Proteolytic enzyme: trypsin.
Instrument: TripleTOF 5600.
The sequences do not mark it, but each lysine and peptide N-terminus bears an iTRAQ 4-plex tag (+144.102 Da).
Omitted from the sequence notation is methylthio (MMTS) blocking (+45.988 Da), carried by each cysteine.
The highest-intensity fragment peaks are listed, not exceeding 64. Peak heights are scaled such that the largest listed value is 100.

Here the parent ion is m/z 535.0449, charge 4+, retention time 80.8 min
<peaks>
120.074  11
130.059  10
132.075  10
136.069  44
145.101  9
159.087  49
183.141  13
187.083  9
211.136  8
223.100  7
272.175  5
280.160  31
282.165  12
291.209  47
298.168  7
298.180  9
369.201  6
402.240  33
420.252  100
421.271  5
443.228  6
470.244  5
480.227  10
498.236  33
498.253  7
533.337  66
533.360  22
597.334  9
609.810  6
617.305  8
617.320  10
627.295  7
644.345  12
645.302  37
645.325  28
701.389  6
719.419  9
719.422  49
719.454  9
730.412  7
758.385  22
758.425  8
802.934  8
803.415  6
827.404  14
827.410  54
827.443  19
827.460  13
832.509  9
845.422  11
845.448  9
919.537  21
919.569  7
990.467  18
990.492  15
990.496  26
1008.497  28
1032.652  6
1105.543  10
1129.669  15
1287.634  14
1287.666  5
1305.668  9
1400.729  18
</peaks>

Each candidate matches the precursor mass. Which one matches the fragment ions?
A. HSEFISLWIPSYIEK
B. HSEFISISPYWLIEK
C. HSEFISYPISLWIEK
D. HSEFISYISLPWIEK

HSEFISYPISLWIEK (C). b and y ions matched in the spectrum: 8 for A, 10 for B, 16 for C and 11 for D.

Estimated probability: 0.99
Identified fragments: b1 at 282.165, y1 at 291.209, b2 at 369.201, y2-18 at 402.240, y2 at 420.252, a3 at 470.244, b3-18 at 480.227, b3 at 498.236, y3 at 533.337, int PISLW at 597.334, b9^2 at 609.810, b4-18 at 627.295, b4 at 645.302, y4 at 719.422, b5 at 758.385, b6-18 at 827.410, y5 at 832.509, b6 at 845.422, y6 at 919.537, b7-18 at 990.492, b7 at 1008.497, b8 at 1105.543, y8 at 1129.669, b10-18 at 1287.634, b10 at 1305.668, b11-18 at 1400.729